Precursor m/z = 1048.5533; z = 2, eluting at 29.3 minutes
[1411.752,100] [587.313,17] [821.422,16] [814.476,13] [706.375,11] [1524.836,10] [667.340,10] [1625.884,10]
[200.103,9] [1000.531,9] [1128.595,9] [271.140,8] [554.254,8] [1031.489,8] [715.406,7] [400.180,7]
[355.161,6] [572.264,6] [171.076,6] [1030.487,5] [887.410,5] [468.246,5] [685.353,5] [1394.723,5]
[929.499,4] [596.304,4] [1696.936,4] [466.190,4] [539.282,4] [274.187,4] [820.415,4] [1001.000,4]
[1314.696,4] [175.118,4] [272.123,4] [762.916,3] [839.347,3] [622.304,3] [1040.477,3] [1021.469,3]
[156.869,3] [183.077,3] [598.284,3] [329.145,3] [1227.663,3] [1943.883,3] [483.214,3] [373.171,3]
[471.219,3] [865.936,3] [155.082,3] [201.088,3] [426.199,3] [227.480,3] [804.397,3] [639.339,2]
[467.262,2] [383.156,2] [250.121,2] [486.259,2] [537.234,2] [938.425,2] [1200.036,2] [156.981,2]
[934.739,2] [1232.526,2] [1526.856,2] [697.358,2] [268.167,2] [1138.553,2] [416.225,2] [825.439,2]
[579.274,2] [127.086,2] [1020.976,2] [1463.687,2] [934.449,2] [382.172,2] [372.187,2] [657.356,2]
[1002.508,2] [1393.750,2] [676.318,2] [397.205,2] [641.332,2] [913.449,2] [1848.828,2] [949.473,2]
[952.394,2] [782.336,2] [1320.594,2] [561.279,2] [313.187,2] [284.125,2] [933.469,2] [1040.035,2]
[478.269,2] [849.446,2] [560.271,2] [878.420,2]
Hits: {"AQAEATLPSVQADVKPSEVR": 0.99}
Modifications: none
Calculated monoisotopic mass: 2095.0909 Da
Precursor mass error: +0.5 ppm
Intensity explained: 62%
Protein: AHNAK nucleoprotein 2 (AHNAK2, A0A3Q1MK97)
Protein's organism: Bos taurus
Annotation: 1411.752 y13, 587.313 y5, 814.476 y7, 706.375 y13^2+, 1524.836 y14, 667.340 b7-H2O, 1625.884 y15, 200.103 b2, 1000.531 y9, 1128.595 y10, 271.140 b3, 554.254 b6-H2O, 715.406 y6, 400.180 b4, 572.264 b6, 685.353 b7, 1394.723 y13-NH3, 929.499 y8, 1696.936 y16, 274.187 y2, 1314.696 y12, 175.118 y1, 272.123 AEA internal, 762.916 y14^2+, 183.077 b2-NH3, 598.284 PSVQAD internal, 329.145 QAE internal, 1227.663 y11, 373.171 AEAT internal, 471.219 b5, 201.088 AE internal, 383.156 b4-NH3, 382.172 b4-H2O, 372.187 a4, 657.356 a7, 1393.750 y13-H2O, 313.187 KPS internal, 1040.035 parent-NH3^2+

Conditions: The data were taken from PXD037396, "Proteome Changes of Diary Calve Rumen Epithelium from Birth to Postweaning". Species: Bos taurus. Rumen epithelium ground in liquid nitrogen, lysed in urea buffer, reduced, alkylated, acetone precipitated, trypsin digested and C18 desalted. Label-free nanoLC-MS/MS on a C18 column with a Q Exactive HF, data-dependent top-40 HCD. The sample: strain: Holstein; material: rumen epithelium. Proteolytic enzyme: trypsin. Fragmentation was carried out by HCD, with Q Exactive HF as the instrument.